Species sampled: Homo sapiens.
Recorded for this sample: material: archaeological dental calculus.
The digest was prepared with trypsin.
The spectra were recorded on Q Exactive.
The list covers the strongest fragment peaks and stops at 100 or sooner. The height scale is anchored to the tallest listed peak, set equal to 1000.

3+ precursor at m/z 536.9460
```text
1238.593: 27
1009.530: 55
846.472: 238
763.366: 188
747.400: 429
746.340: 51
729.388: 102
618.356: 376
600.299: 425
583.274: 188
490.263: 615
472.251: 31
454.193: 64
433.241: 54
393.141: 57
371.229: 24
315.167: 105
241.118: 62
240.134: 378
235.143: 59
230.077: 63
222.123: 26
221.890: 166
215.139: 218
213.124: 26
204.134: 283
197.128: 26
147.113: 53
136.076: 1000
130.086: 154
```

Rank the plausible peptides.
* KQ(+0.98)INDYVEKGTQGK	high

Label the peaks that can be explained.
130.086 y1-NH3 | 136.076 immonium Y | 147.113 y1 | 204.134 y2 | 230.077 int. ND | 240.134 b2-H2O | 241.118 b2-NH3 | 315.167 y3-NH3 | 371.229 b3 | 393.141 int. NDY | 433.241 y4 | 472.251 y5-H2O | 490.263 y5 | 583.274 b5-NH3 | 600.299 b5 | 618.356 y6 | 729.388 y7-H2O | 746.340 b6-NH3 | 747.400 y7 | 763.366 b6 | 846.472 y8 | 1009.530 y9 | 1238.593 y11

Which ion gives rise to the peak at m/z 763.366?
Peak at m/z 763.366, assigned b6: the first 6 residues (KQINDY), charge 1+.

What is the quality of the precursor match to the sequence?
theoretical_mz=536.9458; error=+0.4 ppm.